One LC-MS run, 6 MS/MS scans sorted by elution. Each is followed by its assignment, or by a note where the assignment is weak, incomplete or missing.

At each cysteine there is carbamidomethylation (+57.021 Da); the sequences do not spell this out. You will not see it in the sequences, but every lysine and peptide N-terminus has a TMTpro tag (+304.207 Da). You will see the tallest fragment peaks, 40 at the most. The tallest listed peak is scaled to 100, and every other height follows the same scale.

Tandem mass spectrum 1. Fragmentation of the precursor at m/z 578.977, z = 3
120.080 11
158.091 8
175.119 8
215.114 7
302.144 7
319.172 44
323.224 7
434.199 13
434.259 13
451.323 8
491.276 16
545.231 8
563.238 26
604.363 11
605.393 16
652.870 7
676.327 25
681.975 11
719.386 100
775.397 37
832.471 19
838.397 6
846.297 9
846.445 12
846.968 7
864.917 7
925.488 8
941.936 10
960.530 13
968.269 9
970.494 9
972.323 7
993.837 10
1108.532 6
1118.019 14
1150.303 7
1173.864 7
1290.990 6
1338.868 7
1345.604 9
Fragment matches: b4 (719.386), y3 (319.172), y7 (775.397), y5 (563.238), y6 (676.327), b5 (832.471), b2 (491.276), y4 (434.199), b1 (434.259), b6 (960.530), b3 (604.363), y1-NH3 (158.091), y5-H2O (545.231), y1 (175.119), y3-NH3 (302.144), y2-NH3 (215.114)
Possible peptides:
1. EGLDLQVLEDSGR	99%
Formula: C67[13C]7H124N18[15N]2O27
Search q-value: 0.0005

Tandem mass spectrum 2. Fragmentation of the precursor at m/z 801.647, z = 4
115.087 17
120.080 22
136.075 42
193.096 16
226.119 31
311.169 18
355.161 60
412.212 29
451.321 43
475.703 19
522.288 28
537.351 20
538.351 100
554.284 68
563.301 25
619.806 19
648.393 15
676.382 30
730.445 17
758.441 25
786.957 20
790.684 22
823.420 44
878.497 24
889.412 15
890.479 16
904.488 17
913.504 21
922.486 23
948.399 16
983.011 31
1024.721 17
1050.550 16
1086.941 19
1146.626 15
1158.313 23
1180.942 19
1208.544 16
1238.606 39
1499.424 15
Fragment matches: y2 (538.351), internal PQE (355.161), b4 (823.420), y1 (451.321), imm. Y (136.075), b8 (1238.606), b3 (676.382), b2 (563.301), y4 (758.441), b5 (922.486), b5-H2O (904.488), b6 (1050.550), a3 (648.393)
Possible peptides:
1. EEIM(+15.99)VQGMPQEPVNIEEGDGYSK	90%
Formula: C125[13C]14H221N29[15N]4O48S2
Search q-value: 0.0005

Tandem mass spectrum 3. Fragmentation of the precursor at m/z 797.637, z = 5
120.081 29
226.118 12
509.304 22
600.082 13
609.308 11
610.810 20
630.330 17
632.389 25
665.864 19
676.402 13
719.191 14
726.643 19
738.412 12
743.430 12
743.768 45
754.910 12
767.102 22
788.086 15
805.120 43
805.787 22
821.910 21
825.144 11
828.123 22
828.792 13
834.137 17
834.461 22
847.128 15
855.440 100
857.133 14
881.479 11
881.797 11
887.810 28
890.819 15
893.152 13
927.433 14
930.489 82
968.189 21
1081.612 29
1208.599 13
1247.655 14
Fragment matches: no ion series assigned
Possible peptides: unassigned

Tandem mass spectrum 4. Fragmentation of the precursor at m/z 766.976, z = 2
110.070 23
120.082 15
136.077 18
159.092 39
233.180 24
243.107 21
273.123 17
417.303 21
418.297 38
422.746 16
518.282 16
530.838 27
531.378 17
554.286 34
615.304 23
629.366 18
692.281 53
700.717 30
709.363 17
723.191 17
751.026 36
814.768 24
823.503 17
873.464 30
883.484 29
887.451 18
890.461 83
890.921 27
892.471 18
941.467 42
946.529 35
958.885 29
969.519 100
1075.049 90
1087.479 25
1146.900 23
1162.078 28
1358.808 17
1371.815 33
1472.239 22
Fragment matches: b1 (418.297), imm. Y (136.077), y6 (629.366), b2 (531.378)
Possible peptides:
1. LLPYIVGVAQR	50%
2. none of these	50%

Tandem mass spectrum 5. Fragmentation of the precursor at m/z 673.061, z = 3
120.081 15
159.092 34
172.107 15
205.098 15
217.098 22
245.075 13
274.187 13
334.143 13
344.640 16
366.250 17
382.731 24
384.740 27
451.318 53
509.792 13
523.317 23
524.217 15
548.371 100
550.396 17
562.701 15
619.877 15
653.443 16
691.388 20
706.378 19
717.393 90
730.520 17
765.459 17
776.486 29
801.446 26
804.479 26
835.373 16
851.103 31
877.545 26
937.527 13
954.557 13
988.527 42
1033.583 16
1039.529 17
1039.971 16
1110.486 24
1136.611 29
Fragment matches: y1 (451.318), imm. W (159.092), b5 (877.545), b2 (523.317), y9²⁺ (691.388), imm. F (120.081), y6 (954.557), y6-NH3 (937.527)
Possible peptides:
1. AFIQLWAFDAVK	75%
2. none of these	25%

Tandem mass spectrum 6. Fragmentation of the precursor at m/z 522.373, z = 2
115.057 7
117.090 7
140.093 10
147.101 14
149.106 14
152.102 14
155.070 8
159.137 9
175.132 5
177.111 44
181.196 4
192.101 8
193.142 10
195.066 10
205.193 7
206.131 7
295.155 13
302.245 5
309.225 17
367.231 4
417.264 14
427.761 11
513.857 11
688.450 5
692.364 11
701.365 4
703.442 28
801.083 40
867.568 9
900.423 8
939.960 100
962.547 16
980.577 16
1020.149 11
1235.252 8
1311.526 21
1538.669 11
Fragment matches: no ion series assigned
Possible peptides: unknown

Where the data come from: Organism: Homo sapiens. Sample details: run type: fraction series; material: spinal cord tissue; extract: high-pH reversed-phase peptide fraction; fraction: 49. Digestion protease: trypsin. Recorded with HCD fragmentation (instrument: Orbitrap Astral).